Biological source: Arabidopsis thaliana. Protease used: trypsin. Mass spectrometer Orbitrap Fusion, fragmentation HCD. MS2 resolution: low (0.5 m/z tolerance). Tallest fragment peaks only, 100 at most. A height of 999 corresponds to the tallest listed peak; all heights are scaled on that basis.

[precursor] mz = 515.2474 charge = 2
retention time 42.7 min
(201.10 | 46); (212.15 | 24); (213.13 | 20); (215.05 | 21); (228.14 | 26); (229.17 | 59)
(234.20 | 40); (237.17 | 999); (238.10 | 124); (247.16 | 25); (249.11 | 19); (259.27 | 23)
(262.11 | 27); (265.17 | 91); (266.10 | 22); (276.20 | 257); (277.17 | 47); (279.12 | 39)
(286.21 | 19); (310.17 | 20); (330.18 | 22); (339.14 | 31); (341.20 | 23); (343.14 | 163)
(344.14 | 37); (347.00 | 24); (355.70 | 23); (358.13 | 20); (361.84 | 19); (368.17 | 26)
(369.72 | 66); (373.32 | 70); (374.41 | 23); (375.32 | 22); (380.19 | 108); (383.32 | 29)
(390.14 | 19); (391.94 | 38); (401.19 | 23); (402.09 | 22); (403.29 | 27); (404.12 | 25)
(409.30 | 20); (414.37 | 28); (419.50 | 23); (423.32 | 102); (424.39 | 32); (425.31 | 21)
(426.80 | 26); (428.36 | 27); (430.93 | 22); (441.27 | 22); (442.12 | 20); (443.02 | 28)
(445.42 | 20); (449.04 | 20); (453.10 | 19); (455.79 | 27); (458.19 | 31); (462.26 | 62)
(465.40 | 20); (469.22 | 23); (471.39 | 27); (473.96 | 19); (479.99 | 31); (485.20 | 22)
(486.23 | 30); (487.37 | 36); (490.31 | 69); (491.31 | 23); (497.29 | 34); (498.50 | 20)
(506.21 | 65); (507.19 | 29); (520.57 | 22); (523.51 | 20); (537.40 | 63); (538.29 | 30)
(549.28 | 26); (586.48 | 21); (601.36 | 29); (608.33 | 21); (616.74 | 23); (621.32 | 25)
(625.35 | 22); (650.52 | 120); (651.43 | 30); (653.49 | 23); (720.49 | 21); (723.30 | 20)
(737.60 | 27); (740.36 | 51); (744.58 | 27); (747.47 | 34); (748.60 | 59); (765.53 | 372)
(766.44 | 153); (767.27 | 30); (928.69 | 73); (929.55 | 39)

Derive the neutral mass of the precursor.
The calculation (m/z − 1.00728) × 2 returns 1028.480 Da.

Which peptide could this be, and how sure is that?
- TYDLNFKE (prob. 99%)

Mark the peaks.
276.20 y2 | 423.32 y3 | 537.40 y4 | 650.52 y5 | 765.53 y6 | 265.17 b2 | 380.19 b3 | 747.47 y6-H2O | 237.17 a2 | 424.39 y3 iso1 | 651.43 y5 iso1 | 766.44 y6 iso1

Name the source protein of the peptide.
Bifunctional enolase 2/transcriptional activator (ENO2, P25696), residues 262 to 269; it is shared, with other genes numbering 3.

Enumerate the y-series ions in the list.
y2, y3, y4, y5 and y6.

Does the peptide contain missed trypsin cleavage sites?
The missed-cleavage count is 1, with no cut after K7.

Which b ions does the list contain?
b2 and b3.